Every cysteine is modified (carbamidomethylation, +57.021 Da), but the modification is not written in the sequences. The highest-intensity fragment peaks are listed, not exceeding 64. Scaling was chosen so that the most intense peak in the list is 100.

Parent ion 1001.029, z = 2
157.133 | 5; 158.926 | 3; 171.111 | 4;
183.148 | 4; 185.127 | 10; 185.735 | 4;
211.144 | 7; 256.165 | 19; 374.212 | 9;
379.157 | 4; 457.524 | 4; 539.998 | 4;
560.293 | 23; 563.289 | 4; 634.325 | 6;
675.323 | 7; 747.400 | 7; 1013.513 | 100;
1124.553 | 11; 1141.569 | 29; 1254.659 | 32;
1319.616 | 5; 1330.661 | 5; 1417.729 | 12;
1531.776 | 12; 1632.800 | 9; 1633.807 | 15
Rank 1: LAALTNYLQPQLDWQAR (confidence 99%)
Modified residues: none
Formula: C91H141N25O26
Order taken from the database: L1-A2, P10-L12, Q15-R17
Marked peaks:
  157.13 a2
  185.13 b2
  256.17 b3
  374.21 y3
  379.16 internal-TNY
  560.29 y4
  675.32 y5
  747.40 b7
  1013.51 y8
  1124.55 y9-NH3
  1141.57 y9
  1254.66 y10
  1417.73 y11
  1531.78 y12
  1632.80 y13
  1633.81 y13 isotope

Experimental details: Taxon: Homo sapiens. Recorded for this sample: material: retinal pigment epithelium, organelle-enriched fraction; clinical group: early AMD (Minnesota Grading System stage 2). Protease used: trypsin. The spectra were recorded on Orbitrap Fusion Lumos.